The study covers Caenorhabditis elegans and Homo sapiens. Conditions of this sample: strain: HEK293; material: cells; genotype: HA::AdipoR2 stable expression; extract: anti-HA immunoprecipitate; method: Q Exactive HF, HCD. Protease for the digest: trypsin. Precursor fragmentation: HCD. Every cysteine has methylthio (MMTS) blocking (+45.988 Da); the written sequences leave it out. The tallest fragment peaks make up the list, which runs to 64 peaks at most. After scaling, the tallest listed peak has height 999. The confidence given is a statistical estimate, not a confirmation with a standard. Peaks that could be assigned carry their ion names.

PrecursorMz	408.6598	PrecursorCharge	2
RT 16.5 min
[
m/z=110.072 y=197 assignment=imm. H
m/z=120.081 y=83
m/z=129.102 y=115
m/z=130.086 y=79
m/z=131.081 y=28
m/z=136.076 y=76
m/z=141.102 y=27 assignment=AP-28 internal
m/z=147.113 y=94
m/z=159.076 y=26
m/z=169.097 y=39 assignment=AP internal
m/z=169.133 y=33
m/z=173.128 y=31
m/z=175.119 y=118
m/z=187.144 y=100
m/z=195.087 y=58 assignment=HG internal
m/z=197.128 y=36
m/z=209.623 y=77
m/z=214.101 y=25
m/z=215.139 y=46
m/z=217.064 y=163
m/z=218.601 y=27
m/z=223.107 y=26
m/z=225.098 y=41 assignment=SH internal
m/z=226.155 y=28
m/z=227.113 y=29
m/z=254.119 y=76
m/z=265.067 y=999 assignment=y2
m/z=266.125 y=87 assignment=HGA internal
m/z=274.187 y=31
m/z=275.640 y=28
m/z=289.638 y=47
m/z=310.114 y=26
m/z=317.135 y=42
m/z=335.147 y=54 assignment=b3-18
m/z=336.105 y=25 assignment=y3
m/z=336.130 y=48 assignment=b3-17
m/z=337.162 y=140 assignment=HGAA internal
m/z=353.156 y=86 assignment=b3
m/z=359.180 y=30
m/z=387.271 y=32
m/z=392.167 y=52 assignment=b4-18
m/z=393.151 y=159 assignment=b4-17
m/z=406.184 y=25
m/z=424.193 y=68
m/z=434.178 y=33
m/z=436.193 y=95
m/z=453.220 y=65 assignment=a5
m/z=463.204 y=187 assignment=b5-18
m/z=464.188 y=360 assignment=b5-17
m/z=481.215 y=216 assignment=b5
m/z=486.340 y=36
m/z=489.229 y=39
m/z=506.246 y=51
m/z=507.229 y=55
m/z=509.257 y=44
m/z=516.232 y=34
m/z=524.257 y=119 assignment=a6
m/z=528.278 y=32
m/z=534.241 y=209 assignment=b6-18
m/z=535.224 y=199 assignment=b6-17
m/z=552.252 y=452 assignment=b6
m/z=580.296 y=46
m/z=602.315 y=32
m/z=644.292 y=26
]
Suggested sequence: QSHGAAPC [outside chance, 25%]; or another sequence or form [favoured, 75%]
Measured neutral mass: 815.305 Da